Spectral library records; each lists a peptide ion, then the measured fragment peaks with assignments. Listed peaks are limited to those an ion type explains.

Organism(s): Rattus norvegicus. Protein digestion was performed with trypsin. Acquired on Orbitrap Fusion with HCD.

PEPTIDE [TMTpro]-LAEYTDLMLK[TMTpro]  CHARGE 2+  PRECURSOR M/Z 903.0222
<pre>
1) 136.076   4 (immonium Y)
2) 305.215   46 (intact tag)
3) 330.166   5 (int. TDL)
4) 380.145   5 (int. YTD)
5) 390.304   43 (a1)
6) 418.299   100 (b1)
7) 451.320   95 (y1)
8) 461.341   5 (a2)
9) 489.336   49 (b2)
10) 493.229   3 (int. YTDL)
11) 564.404   55 (y2)
12) 590.384   10 (a3)
13) 618.378   69 (b3)
14) 695.445   38 (y3)
15) 753.447   11 (a4)
16) 781.442   28 (b4)
17) 808.529   39 (y4)
18) 854.495   2 (a5)
19) 864.473   2 (b5-H2O)
20) 882.489   14 (b5)
21) 894.018   6 (parent-H2O^2)
22) 923.556   16 (y5)
23) 979.507   5 (b6-H2O)
24) 997.516   85 (b6)
25) 1024.604   16 (y6)
26) 1082.605   6 (a7)
27) 1110.601   46 (b7)
28) 1187.667   14 (y7)
29) 1213.646   5 (a8)
30) 1241.641   38 (b8)
31) 1316.713   7 (y8)
32) 1354.725   14 (b9)
33) 1387.746   12 (y9)
</pre>
Estimated confidence: near certain

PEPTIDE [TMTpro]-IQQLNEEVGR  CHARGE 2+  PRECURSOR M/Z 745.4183
<pre>
1) 158.092   22 (y1-NH3)
2) 175.119   58 (y1)
3) 215.114   21 (y2-NH3)
4) 228.134   10 (int. LN)
5) 232.140   22 (y2)
6) 244.093   19 (int. NE)
7) 257.125   13 (int. QQ)
8) 259.092   8 (int. EE)
9) 305.214   58 (intact tag)
10) 314.182   15 (y3-NH3)
11) 331.209   91 (y3)
12) 370.208   9 (int. QQL)
13) 373.136   15 (int. NEE)
14) 390.304   64 (a1)
15) 418.299   100 (b1)
16) 442.241   8 (y4-H2O)
17) 460.251   59 (y4)
18) 546.357   54 (b2)
19) 589.294   21 (y5)
20) 674.416   70 (b3)
21) 686.311   14 (y6-NH3)
22) 703.337   23 (y6)
23) 736.905   22 (parent-NH3^2)
24) 787.499   28 (b4)
25) 816.421   26 (y7)
26) 901.543   14 (b5)
27) 927.456   8 (y8-NH3)
28) 944.480   30 (y8)
29) 1030.585   17 (b6)
30) 1054.527   10 (y9-H2O)
31) 1055.513   19 (y9-NH3)
32) 1072.538   61 (y9)
33) 1159.628   20 (b7)
</pre>
Estimated confidence: near certain

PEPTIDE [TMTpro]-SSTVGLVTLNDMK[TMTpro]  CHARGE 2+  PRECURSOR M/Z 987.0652
<pre>
1) 305.214   62 (intact tag)
2) 364.251   7 (a1)
3) 392.246   47 (b1)
4) 451.283   7 (a2)
5) 451.320   100 (y1)
6) 479.278   19 (b2)
7) 552.331   16 (a3)
8) 562.315   15 (b3-H2O)
9) 580.326   60 (b3)
10) 582.360   85 (y2)
11) 651.399   21 (a4)
12) 661.384   16 (b4-H2O)
13) 679.394   52 (b4)
14) 697.387   24 (y3)
15) 736.416   70 (b5)
16) 794.403   8 (y4-NH3)
17) 811.430   46 (y4)
18) 821.504   23 (a6)
19) 849.499   92 (b6)
20) 924.514   21 (y5)
21) 948.567   54 (b7)
22) 978.558   6 (parent-NH3^2)
23) 1008.538   5 (y6-NH3)
24) 1025.561   43 (y6)
25) 1031.605   14 (b8-H2O)
26) 1049.617   27 (b8)
27) 1124.629   17 (y7)
28) 1134.706   5 (a9)
29) 1144.688   10 (b9-H2O)
30) 1162.702   7 (b9)
31) 1237.716   5 (y8)
32) 1276.740   8 (b10)
33) 1294.735   29 (y9)
34) 1391.772   16 (b11)
35) 1393.794   6 (y10)
</pre>
Estimated confidence: near certain

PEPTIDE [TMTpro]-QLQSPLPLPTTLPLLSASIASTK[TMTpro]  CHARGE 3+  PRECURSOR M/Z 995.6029
<pre>
1) 181.097   8 (int. PT-H2O)
2) 183.149   39 (int. PL-CO)
3) 199.108   6 (int. PT)
4) 211.144   38 (int. PL)
5) 282.145   45 (int. PTT-H2O)
6) 298.177   4 (int. SPL)
7) 300.156   9 (int. PTT)
8) 305.215   8 (intact tag)
9) 324.228   18 (int. LPL)
10) 385.245   5 (int. LLSA)
11) 395.229   15 (int. SPLP)
12) 409.245   5 (int. PLPT)
13) 411.261   7 (int. PLLS)
14) 413.240   6 (int. LPTT)
15) 421.281   5 (int. PLPL)
16) 433.273   20 (b1)
17) 451.320   54 (y1)
18) 510.293   4 (int. PLPTT)
19) 546.358   16 (b2)
20) 552.368   34 (y2)
21) 569.330   4 (int. PLLSAS)
22) 623.377   6 (int. PLPTTL)
23) 639.400   58 (y3)
24) 674.416   37 (b3)
25) 710.437   61 (y4)
26) 743.438   10 (b4-H2O)
27) 761.448   46 (b4)
28) 823.521   14 (y5)
29) 910.553   24 (y6)
30) 943.590   14 (a6)
31) 971.585   100 (b6)
32) 981.590   8 (y7)
33) 1153.726   10 (a8)
34) 1181.721   78 (b8)
35) 1391.843   12 (y11)
36) 1593.953   7 (b12)
</pre>
Estimated confidence: near certain